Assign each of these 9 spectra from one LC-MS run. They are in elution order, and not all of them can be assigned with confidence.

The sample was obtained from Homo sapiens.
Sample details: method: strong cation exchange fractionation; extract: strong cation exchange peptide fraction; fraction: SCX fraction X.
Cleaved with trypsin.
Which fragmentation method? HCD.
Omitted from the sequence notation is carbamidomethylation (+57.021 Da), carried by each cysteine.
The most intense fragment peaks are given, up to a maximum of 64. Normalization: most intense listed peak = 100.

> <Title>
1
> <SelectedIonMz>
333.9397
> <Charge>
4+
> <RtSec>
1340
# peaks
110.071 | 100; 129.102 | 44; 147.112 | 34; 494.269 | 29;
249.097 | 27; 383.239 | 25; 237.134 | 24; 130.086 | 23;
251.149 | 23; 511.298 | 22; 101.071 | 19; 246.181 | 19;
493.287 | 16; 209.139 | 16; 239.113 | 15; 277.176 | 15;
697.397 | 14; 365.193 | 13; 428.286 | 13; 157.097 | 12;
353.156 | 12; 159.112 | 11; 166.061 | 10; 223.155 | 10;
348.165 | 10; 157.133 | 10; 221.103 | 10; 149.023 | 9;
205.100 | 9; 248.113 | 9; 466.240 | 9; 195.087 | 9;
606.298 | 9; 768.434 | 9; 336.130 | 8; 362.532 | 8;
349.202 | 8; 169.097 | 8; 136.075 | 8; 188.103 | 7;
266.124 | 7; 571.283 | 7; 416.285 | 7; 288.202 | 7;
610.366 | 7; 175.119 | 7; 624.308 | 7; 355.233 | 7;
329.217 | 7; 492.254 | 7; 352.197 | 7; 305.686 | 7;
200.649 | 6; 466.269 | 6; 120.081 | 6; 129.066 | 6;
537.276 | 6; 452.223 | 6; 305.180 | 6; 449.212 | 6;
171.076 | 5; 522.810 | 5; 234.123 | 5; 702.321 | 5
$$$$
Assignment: VNTHLASVQHVK
ID confidence: confident, 99%
Molecular formula: C58H97N19O17; Monoisotopic mass: 1331.7310 Da; Bonds covered: 8 of 11; Species: Homo sapiens
Explained peaks: 110.071 [immonium H], 129.102 [y1-H2O], 147.112 [y1], 494.269 [y4-NH3], 383.239 [y3], 130.086 [y1-NH3], 511.298 [y4], 101.071 [immonium Q], 246.181 [y2], 493.287 [y4-H2O], 697.397 [y6], 365.193 [VQH internal], 353.156 [NTH internal], 466.240 [NTHL internal], 768.434 [y7], 349.202 [y6++], 610.366 [y5], 352.197 [THL internal], 305.686 [y5++], 452.223 [b4]

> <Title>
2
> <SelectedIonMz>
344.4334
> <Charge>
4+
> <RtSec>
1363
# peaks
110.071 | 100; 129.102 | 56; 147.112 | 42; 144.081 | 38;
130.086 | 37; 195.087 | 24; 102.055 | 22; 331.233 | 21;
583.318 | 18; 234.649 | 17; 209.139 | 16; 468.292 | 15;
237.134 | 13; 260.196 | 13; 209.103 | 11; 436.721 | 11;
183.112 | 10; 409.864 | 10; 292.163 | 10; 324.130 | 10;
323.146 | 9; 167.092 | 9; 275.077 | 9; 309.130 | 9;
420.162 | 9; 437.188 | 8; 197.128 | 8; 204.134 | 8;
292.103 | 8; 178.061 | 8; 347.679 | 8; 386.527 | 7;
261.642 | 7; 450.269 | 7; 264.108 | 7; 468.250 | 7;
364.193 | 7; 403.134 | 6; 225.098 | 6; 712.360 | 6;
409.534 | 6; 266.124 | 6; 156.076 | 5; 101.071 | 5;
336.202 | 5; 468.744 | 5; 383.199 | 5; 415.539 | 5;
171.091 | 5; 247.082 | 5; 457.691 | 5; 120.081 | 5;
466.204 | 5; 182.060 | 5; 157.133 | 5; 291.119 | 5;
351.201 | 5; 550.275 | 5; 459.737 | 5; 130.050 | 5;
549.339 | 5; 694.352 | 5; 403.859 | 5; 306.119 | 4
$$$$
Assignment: LNGHQLEN[Deamidated]HALK
ID confidence: confident, 99%
Molecular formula: C59H95N19O19; Monoisotopic mass: 1373.7052 Da; Bonds covered: 9 of 11; Species: Homo sapiens
Explained peaks: 110.071 [immonium H], 129.102 [y1-H2O], 147.112 [y1], 130.086 [y1-NH3], 195.087 [GH internal], 102.055 [immonium E], 331.233 [y3], 583.318 [y5], 234.649 [y4++], 468.292 [y4], 260.196 [y2], 209.103 [HA internal], 292.163 [y5++], 324.130 [N[Deamidated]HA internal], 323.146 [GHQ internal], 167.092 [GH-CO internal], 309.130 [NGH internal], 437.188 [NGHQ internal], 347.679 [y6-H2O++], 468.250 [y8-H2O++], 364.193 [y9+++], 712.360 [y6], 266.124 [HQ internal], 101.071 [immonium Q], 468.744 [y8-NH3++], 383.199 [y10+++], 550.275 [b5], 694.352 [y6-H2O]

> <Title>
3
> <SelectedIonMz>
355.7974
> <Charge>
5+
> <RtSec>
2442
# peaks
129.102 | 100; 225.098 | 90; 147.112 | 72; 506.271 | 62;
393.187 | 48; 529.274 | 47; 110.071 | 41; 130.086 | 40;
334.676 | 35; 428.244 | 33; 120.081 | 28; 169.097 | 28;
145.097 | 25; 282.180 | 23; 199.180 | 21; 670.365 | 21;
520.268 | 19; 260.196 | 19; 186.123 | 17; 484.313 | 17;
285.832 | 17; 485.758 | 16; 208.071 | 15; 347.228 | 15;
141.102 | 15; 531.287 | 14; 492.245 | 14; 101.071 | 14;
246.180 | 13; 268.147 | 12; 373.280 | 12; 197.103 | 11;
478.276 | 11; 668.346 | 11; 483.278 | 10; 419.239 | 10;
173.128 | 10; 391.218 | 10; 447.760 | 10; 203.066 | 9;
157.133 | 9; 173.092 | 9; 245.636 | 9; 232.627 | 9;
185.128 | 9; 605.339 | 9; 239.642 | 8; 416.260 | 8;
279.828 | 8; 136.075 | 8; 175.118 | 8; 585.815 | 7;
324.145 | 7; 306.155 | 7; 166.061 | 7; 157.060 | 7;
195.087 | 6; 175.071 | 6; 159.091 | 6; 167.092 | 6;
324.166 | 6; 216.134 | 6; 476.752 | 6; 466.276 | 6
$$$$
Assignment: VSHPALLSDGKWHTVK
ID confidence: confident, 99%
Molecular formula: C81H127N23O22; Monoisotopic mass: 1773.9526 Da; Bonds covered: 9 of 15; Species: Homo sapiens
Explained peaks: 129.102 [y1-H2O], 147.112 [y1], 393.187 [SHPA internal], 529.274 [y9++], 110.071 [immonium H], 130.086 [y1-NH3], 428.244 [y7++], 169.097 [b2-H2O], 282.180 [PAL internal], 670.365 [y5], 520.268 [y9-H2O++], 285.832 [y7+++], 485.758 [y8++], 347.228 [y3], 246.180 [y2], 419.239 [y7-H2O++], 391.218 [y6-NH3++], 605.339 [b6], 585.815 [y10++], 306.155 [b3-H2O], 159.091 [immonium W], 324.166 [b3], 476.752 [y8-H2O++], 466.276 [y4-H2O]

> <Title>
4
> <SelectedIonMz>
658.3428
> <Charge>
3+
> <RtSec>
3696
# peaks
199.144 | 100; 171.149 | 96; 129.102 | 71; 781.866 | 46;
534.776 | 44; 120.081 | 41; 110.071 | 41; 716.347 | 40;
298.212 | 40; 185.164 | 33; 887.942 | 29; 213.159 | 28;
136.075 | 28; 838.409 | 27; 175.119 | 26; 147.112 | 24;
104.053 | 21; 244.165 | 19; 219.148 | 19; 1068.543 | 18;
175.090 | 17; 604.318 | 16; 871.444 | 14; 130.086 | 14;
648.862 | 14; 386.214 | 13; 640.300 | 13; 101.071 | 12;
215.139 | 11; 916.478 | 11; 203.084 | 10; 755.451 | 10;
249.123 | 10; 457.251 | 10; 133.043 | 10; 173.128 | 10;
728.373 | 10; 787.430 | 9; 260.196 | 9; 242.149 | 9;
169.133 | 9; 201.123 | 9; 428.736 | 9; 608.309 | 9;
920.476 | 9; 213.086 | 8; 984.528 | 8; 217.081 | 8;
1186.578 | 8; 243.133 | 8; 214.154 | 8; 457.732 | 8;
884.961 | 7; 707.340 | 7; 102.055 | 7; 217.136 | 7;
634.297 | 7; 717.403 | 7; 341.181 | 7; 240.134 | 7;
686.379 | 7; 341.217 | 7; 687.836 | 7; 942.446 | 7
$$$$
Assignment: VVVLMGSTSDLGHCEKIK
ID confidence: confident, 99%
Molecular formula: C84H145N23O27S2; Monoisotopic mass: 1972.0122 Da; Bonds covered: 10 of 17; Species: Homo sapiens
Explained peaks: 199.144 [b2], 171.149 [a2], 129.102 [y1-H2O], 781.866 [y14++], 110.071 [immonium H], 716.347 [y13++], 298.212 [b3], 185.164 [VL-CO internal], 887.942 [y16++], 213.159 [VL internal], 838.409 [y15++], 147.112 [y1], 104.053 [immonium M], 871.444 [y7], 130.086 [y1-NH3], 133.043 [immonium C(cam)], 787.430 [b8], 260.196 [y2], 984.528 [y8], 1186.578 [y10], 707.340 [y13-H2O++], 102.055 [immonium E], 687.836 [y12++]

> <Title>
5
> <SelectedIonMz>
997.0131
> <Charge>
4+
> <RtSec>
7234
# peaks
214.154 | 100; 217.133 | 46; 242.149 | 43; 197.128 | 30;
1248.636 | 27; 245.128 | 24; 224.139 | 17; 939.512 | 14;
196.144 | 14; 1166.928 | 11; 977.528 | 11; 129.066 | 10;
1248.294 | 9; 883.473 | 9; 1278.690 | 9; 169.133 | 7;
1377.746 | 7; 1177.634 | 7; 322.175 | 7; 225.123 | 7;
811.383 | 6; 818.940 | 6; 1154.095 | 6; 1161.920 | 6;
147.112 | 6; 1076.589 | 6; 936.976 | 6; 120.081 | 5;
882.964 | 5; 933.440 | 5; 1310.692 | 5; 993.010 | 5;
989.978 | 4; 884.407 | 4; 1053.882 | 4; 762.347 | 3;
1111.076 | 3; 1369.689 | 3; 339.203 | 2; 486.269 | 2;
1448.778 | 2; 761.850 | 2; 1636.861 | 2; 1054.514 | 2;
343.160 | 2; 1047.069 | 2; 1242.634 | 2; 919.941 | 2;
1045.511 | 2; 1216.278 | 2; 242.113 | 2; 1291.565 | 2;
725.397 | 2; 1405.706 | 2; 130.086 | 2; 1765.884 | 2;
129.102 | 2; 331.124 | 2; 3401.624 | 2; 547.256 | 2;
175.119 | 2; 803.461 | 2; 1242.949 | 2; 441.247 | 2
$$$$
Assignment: QIPFPSGTPLHAN[Deamidated]SMVSENVIQSTAVTTVSSGTKEQIK
ID confidence: possible, 40%
Next best: QIPFPSGTPLHANSMVSENVIQSTAVTTVSSGTKEQIK isolated at M+1 (unlikely, 25%); QIPFPSGTPLHANSMVSEN[Deamidated]VIQSTAVTTVSSGTKEQIK (unlikely, 20%)
Species: Homo sapiens
Explained peaks for the leading candidate: 214.154 [a2], 217.133 [PF-CO internal], 242.149 [b2], 1248.636 [y36+++], 245.128 [PF internal], 224.139 [b2-H2O], 939.512 [y18++], 977.528 [y9], 883.473 [y17++ isotope], 1278.690 [y12], 1377.746 [y13], 1177.634 [y11], 322.175 [b3-NH3], 225.123 [b2-NH3], 811.383 [b8-NH3], 818.940 [y16++], 1154.095 [y22++], 147.112 [y1], 1076.589 [y10], 120.081 [immonium F], 882.964 [y17++], 339.203 [b3], 486.269 [b4], 1448.778 [y14], 1636.861 [y16], 1054.514 [b20++], 343.160 [ENV internal], 1242.634 [b36+++], 1045.511 [b20-H2O++], 1216.278 [y35+++], 242.113 [PSG internal], 1405.706 [y27++], 130.086 [y1-NH3], 1765.884 [b17], 129.102 [y1-H2O], 331.124 [SEN internal], 803.461 [y7]

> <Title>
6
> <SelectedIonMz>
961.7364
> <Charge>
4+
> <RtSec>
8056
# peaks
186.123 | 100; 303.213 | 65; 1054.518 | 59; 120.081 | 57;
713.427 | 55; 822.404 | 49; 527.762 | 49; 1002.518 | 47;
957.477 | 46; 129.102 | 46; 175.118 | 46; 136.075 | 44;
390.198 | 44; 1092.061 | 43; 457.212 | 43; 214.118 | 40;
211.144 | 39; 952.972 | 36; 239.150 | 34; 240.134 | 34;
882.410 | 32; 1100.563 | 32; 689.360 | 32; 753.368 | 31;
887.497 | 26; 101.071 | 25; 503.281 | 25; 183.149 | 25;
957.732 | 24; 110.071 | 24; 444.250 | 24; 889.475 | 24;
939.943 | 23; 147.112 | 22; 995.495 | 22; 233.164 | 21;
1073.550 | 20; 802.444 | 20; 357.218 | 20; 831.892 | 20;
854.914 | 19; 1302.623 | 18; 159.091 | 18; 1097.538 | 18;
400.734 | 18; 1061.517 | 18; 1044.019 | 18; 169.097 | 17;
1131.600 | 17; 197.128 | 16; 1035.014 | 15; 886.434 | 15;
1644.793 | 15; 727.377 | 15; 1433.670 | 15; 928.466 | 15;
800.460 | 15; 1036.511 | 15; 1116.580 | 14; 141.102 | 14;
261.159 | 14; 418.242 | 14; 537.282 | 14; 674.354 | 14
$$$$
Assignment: QKTENVFVDEPLIHATTYIPLMDNADSSPVVDKR isolated at M+1
ID confidence: probable, 90%
Molecular formula: C169H268N44O56S; Monoisotopic mass: 3841.9197 Da; Bonds covered: 13 of 33; Species: Homo sapiens
Explained peaks: 186.123 [NV-CO internal], 303.213 [y2], 120.081 [b2-H2O++], 713.427 [y6], 822.404 [y15++], 1002.518 [y9], 175.118 [y1], 136.075 [immonium Y], 1092.061 [b19-NH3++], 457.212 [PLMD internal], 214.118 [NV internal], 211.144 [PL internal], 239.150 [b2-H2O], 240.134 [b2-NH3], 1100.563 [b19++], 887.497 [y8], 101.071 [a1], 183.149 [PL-CO internal], 110.071 [immonium H], 444.250 [y8++], 1073.550 [y10], 357.218 [y6++], 1302.623 [y12], 400.734 [y7++], 1061.517 [b9], 1044.019 [b18++], 197.128 [PV internal], 1035.014 [b18-H2O++], 1433.670 [y13], 800.460 [y7], 418.242 [y3], 537.282 [y10++]

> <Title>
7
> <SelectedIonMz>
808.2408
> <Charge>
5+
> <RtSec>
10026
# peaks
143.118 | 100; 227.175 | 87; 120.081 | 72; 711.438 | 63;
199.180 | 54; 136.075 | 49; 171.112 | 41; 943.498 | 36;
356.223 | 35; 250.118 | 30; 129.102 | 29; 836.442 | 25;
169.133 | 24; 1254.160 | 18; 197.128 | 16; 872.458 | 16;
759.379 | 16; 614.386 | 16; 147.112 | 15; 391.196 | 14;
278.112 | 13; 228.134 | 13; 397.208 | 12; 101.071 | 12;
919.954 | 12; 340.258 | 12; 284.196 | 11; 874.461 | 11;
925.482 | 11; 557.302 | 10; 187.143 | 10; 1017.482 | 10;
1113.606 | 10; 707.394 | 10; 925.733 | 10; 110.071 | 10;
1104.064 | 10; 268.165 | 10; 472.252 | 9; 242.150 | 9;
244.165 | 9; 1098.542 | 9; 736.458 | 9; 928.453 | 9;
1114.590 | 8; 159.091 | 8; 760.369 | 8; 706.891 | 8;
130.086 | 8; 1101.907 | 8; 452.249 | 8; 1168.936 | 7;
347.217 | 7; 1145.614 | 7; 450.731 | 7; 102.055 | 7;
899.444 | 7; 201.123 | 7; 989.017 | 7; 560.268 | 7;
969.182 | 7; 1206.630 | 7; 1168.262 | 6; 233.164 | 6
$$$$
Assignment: LLLPVAEYFSGVQLPPHLSPFVTEKEGDYVPPEKLK
ID confidence: possible, 60%
Next best: none of these (possible, 40%)
Explained peaks: 143.118 [VA-CO internal], 227.175 [b2], 120.081 [immonium F], 711.438 [y6], 199.180 [a2], 136.075 [immonium Y], 171.112 [VA internal], 356.223 [y6++], 129.102 [y1-H2O], 836.442 [y22+++], 169.133 [PV-CO internal], 1254.160 [y22++], 197.128 [PV internal], 614.386 [y5], 147.112 [y1], 391.196 [FSGV internal], 228.134 [VQ internal], 397.208 [PVAE internal], 101.071 [immonium Q], 340.258 [b3], 110.071 [immonium H], 268.165 [PVA internal], 242.150 [QL internal], 736.458 [b7], 130.086 [y1-NH3], 452.249 [PPEK internal], 347.217 [y6-H2O++], 1145.614 [y10], 102.055 [immonium E], 201.123 [LS internal], 560.268 [PVAEY internal]

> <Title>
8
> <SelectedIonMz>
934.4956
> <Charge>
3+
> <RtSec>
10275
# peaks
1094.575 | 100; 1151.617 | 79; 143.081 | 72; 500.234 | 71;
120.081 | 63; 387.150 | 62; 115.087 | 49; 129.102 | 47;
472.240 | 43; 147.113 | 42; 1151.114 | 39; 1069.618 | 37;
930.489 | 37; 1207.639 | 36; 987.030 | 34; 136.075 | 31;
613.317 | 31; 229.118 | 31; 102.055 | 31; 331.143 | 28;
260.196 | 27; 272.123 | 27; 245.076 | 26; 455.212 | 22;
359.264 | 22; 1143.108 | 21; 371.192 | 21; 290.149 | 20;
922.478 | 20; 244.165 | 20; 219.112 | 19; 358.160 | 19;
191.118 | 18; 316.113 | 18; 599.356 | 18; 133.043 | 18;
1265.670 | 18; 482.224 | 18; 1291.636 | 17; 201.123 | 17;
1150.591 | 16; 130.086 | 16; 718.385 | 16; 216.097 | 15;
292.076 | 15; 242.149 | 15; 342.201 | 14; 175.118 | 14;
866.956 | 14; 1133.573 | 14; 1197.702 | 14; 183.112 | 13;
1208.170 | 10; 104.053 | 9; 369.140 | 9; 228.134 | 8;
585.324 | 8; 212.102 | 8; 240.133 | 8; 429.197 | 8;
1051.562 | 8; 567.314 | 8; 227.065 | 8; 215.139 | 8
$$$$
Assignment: AAEDLLSQIQENYQKPLEELEVLK isolated at M+1
ID confidence: probable, 90%
Molecular formula: C124H202N30O43; Monoisotopic mass: 2799.4542 Da; Bonds covered: 12 of 23; Species: Homo sapiens
Explained peaks: 1094.575 [y18++], 1151.617 [y19++ isotope], 143.081 [b2], 500.234 [b5], 387.150 [b4], 115.087 [a2], 129.102 [y1-H2O], 472.240 [a5], 147.113 [y1], 1151.114 [y19++], 1069.618 [y9], 930.489 [y15++], 987.030 [y16++], 136.075 [immonium Y], 613.317 [b6], 229.118 [DL internal], 102.055 [immonium E], 260.196 [y2], 272.123 [b3], 245.076 [ED internal], 359.264 [y3], 371.192 [IQE internal], 358.160 [EDL internal], 316.113 [AED internal], 599.356 [y10++], 482.224 [b5-H2O], 201.123 [LS internal], 130.086 [y1-NH3], 216.097 [SQ internal], 242.149 [QI internal], 342.201 [DLL internal], 1197.702 [y10], 183.112 [LS-H2O internal], 369.140 [b4-H2O], 585.324 [a6], 429.197 [AEDL internal], 227.065 [ED-H2O internal]

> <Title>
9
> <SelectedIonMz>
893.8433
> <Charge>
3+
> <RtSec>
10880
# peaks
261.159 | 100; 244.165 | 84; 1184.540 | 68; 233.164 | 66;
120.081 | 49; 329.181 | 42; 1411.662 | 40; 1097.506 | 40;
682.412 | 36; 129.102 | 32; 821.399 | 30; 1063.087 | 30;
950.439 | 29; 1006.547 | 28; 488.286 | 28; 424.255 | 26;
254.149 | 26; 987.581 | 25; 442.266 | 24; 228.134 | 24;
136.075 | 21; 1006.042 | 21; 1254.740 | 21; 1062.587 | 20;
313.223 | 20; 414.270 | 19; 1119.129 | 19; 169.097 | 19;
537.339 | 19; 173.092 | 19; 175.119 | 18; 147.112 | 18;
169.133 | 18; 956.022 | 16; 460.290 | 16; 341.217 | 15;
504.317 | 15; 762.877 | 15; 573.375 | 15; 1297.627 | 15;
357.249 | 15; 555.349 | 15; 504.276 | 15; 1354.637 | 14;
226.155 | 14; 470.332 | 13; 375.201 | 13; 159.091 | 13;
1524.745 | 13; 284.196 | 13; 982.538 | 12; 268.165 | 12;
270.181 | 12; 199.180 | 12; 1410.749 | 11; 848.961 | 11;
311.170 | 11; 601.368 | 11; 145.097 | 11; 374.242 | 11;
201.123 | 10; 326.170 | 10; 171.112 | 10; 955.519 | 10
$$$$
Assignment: ATVGILITTIASKGELQNWPDLLPK isolated at M+1
ID confidence: probable, 90%
Molecular formula: C123H204N30O36; Monoisotopic mass: 2677.5055 Da; Bonds covered: 12 of 24; Species: Homo sapiens
Explained peaks: 244.165 [y2], 329.181 [b4], 682.412 [y6], 129.102 [y1-H2O], 1063.087 [y19++ isotope], 1006.547 [y18++ isotope], 424.255 [b5-H2O], 254.149 [b3-H2O], 442.266 [b5], 1006.042 [y18++], 1062.587 [y19++], 414.270 [a5], 1119.129 [y20++], 537.339 [b6-H2O], 173.092 [b2], 147.112 [y1], 956.022 [y17++ isotope], 357.249 [y3], 555.349 [b6], 226.155 [y2-H2O], 470.332 [y4], 159.091 [immonium W], 284.196 [GIL internal], 982.538 [y8], 270.181 [VGI internal], 311.170 [b4-H2O], 145.097 [a2], 326.170 [PDL internal], 955.519 [y17++]